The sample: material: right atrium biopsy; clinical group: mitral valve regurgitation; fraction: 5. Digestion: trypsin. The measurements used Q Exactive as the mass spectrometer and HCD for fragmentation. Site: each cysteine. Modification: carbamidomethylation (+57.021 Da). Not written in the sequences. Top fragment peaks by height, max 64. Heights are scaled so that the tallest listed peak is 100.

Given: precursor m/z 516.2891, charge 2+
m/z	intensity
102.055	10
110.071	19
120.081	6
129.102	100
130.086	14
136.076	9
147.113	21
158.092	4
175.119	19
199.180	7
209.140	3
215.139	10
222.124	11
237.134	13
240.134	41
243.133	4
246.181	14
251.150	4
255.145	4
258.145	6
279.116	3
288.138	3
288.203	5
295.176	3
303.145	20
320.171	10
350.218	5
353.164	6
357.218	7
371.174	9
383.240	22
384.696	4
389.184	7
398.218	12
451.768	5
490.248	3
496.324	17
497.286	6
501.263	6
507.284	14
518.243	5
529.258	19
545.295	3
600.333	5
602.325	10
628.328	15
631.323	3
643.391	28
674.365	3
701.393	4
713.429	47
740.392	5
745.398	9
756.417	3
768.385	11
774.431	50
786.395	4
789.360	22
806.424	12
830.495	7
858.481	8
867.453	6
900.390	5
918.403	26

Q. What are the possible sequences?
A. {"EKMFLHVK": "confident"}

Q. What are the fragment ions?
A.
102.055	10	a1
110.071	19	H immonium
120.081	6	F immonium
129.102	100	y1-H2O
130.086	14	y1-NH3
136.076	9	unassigned
147.113	21	y1
158.092	4	unassigned
175.119	19	unassigned
199.180	7	unassigned
209.140	3	unassigned
215.139	10	unassigned
222.124	11	unassigned
237.134	13	unassigned
240.134	41	b2-H2O
243.133	4	unassigned
246.181	14	y2
251.150	4	unassigned
255.145	4	unassigned
258.145	6	b2
279.116	3	unassigned
288.138	3	unassigned
288.203	5	unassigned
295.176	3	unassigned
303.145	20	unassigned
320.171	10	unassigned
350.218	5	internal-LHV
353.164	6	unassigned
357.218	7	unassigned
371.174	9	b3-H2O
383.240	22	y3
384.696	4	b6-H2O^2
389.184	7	b3
398.218	12	internal-FLH
451.768	5	y7^2
490.248	3	unassigned
496.324	17	y4
497.286	6	internal-FLHV
501.263	6	unassigned
507.284	14	prec-H2O^2
518.243	5	b4-H2O
529.258	19	internal-MFLH
545.295	3	unassigned
600.333	5	unassigned
602.325	10	unassigned
628.328	15	unassigned
631.323	3	b5-H2O
643.391	28	y5
674.365	3	unassigned
701.393	4	unassigned
713.429	47	unassigned
740.392	5	unassigned
745.398	9	unassigned
756.417	3	unassigned
768.385	11	b6-H2O
774.431	50	y6
786.395	4	b6
789.360	22	unassigned
806.424	12	unassigned
830.495	7	unassigned
858.481	8	unassigned
867.453	6	b7-H2O
900.390	5	unassigned
918.403	26	unassigned
Further peaks fit a co-eluting peptide: YRPGTVALR (2+, m/z 516.80): y1 175.119, y2 288.203, b2 320.171, b6 674.365, y7 713.429, b7 745.398, b8 858.481